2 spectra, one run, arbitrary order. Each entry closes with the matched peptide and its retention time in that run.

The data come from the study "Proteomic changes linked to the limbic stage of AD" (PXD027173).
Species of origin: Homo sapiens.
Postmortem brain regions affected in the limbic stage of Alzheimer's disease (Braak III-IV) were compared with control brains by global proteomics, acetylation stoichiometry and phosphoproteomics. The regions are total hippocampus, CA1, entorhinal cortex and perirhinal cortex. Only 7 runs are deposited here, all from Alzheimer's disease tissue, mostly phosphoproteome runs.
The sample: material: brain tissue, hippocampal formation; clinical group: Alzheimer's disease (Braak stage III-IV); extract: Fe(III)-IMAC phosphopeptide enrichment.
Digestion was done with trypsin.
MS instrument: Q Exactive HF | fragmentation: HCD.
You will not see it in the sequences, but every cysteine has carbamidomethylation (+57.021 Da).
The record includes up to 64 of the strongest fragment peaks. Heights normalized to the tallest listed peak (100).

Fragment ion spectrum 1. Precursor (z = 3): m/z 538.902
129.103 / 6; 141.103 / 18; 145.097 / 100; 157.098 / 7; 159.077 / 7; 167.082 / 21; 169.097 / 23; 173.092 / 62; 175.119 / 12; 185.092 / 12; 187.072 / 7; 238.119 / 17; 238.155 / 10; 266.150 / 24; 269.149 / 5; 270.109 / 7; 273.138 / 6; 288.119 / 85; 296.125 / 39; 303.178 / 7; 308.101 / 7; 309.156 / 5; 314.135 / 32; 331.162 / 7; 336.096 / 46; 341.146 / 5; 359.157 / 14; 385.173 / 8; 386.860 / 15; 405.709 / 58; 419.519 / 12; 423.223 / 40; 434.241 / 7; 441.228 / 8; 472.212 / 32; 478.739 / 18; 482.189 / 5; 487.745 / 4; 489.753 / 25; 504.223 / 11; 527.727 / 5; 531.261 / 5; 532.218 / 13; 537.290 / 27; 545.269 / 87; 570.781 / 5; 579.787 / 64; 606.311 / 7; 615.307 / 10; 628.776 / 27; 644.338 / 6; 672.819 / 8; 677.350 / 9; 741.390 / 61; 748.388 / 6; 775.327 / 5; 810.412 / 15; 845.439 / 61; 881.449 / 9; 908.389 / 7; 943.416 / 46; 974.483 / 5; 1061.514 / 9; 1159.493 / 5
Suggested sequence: TADAPSEPAAS[+79.9663]PHQR [99%]
Peaks accounted for:
129.103 / 6 (?); 141.103 / 18 (int AP-CO); 145.097 / 100 (a2); 157.098 / 7 (int PS-CO); 159.077 / 7 (int AD-CO); 167.082 / 21 (int PS-H2O); 169.097 / 23 (int AP); 173.092 / 62 (b2); 175.119 / 12 (y1); 185.092 / 12 (int PS); 187.072 / 7 (int AD); 238.119 / 17 (?); 238.155 / 10 (?); 266.150 / 24 (?); 269.149 / 5 (y4^2); 270.109 / 7 (b3-H2O); 273.138 / 6 (?); 288.119 / 85 (b3); 296.125 / 39 (int PSE-H2O); 303.178 / 7 (y2); 308.101 / 7 (?); 309.156 / 5 (?); 314.135 / 32 (int PSE); 331.162 / 7 (a4); 336.096 / 46 (int AS[+79.9663]P); 341.146 / 5 (b4-H2O); 359.157 / 14 (b4); 385.173 / 8 (int APSE); 386.860 / 15 (?); 405.709 / 58 (?); 419.519 / 12 (?); 423.223 / 40 (y8-H3PO4^2); 434.241 / 7 (?); 441.228 / 8 (?); 472.212 / 32 (y8^2); 478.739 / 18 (?); 482.189 / 5 (?); 487.745 / 4 (y9-H3PO4^2); 489.753 / 25 (?); 504.223 / 11 (?); 527.727 / 5 (y9-H2O^2); 531.261 / 5 (y10-H3PO4^2); 532.218 / 13 (?); 537.290 / 27 (y4); 545.269 / 87 (?); 570.781 / 5 (?); 579.787 / 64 (y11-H3PO4^2); 606.311 / 7 (y5-H3PO4); 615.307 / 10 (y12-H3PO4^2); 628.776 / 27 (y11^2); 644.338 / 6 (?); 672.819 / 8 (y13-H3PO4^2); 677.350 / 9 (y6-H3PO4); 741.390 / 61 (?); 748.388 / 6 (y7-H3PO4); 775.327 / 5 (y6); 810.412 / 15 (?); 845.439 / 61 (y8-H3PO4); 881.449 / 9 (?); 908.389 / 7 (?); 943.416 / 46 (y8); 974.483 / 5 (y9-H3PO4); 1061.514 / 9 (y10-H3PO4); 1159.493 / 5 (y10)
Eluted at 26.3 min

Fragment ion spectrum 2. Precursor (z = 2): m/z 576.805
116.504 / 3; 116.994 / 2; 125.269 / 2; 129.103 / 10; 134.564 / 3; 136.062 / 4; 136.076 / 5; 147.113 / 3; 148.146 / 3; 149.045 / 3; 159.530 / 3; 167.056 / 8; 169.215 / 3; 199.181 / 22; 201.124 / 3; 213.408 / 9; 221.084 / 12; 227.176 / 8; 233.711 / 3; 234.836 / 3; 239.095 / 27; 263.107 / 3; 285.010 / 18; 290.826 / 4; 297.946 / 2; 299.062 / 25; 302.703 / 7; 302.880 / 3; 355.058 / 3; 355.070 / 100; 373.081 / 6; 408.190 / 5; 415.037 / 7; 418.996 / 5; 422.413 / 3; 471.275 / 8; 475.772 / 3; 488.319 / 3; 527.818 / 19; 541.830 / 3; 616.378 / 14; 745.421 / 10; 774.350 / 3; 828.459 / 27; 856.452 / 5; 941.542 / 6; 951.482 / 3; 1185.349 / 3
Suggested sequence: IIT[+79.9663]EGASILR [99%]
Peaks accounted for:
116.504 / 3 (?); 116.994 / 2 (?); 125.269 / 2 (?); 129.103 / 10 (?); 134.564 / 3 (?); 136.062 / 4 (?); 136.076 / 5 (?); 147.113 / 3 (?); 148.146 / 3 (?); 149.045 / 3 (?); 159.530 / 3 (?); 167.056 / 8 (?); 169.215 / 3 (?); 199.181 / 22 (a2); 201.124 / 3 (?); 213.408 / 9 (?); 221.084 / 12 (?); 227.176 / 8 (b2); 233.711 / 3 (?); 234.836 / 3 (?); 239.095 / 27 (?); 263.107 / 3 (?); 285.010 / 18 (?); 290.826 / 4 (?); 297.946 / 2 (?); 299.062 / 25 (?); 302.703 / 7 (?); 302.880 / 3 (?); 355.058 / 3 (?); 355.070 / 100 (?); 373.081 / 6 (?); 408.190 / 5 (b3); 415.037 / 7 (?); 418.996 / 5 (?); 422.413 / 3 (?); 471.275 / 8 (y9-H3PO4^2); 475.772 / 3 (?); 488.319 / 3 (y4); 527.818 / 19 (precursor-H3PO4^2); 541.830 / 3 (?); 616.378 / 14 (y6); 745.421 / 10 (y7); 774.350 / 3 (?); 828.459 / 27 (y8-H3PO4); 856.452 / 5 (?); 941.542 / 6 (y9-H3PO4); 951.482 / 3 (?); 1185.349 / 3 (?)
Eluted at 97.8 min